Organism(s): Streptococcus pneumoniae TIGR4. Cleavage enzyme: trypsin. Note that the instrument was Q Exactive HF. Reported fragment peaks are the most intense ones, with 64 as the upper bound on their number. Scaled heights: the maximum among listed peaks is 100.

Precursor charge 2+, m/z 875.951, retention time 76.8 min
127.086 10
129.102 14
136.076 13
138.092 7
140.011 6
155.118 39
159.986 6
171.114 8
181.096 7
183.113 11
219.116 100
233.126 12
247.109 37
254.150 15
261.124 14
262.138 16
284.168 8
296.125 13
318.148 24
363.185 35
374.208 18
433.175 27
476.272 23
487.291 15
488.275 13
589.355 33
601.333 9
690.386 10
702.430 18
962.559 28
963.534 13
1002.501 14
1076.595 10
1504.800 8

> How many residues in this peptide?
Number of residues: 15.

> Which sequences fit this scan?
M(+15.99)VADLENPYILITDK, probability 99%

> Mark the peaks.
mz,ion
262.138,y2
363.185,y3
476.272,y4
589.355,y5
702.430,y6
962.559,y8
1076.595,y9
1504.800,y13
247.109,b2
318.148,b3
433.175,b4
129.102,y1-H2O
183.113,b2-CH4SO
254.150,b3-CH4SO
219.116,a2
171.114,int. VA
233.126,int. PY-CO
261.124,int. PY
374.208,int. PYI
487.291,int. PYIL
136.076,imm Y

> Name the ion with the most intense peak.
Peak m/z 219.116 -> a2: the first 2 residues (MV), charge 1+, minus CO.

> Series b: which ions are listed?
b2, b3 and b4.

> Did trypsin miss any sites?
None were missed.

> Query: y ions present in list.
y2, y3, y4, y5, y6, y8, y9 and y13.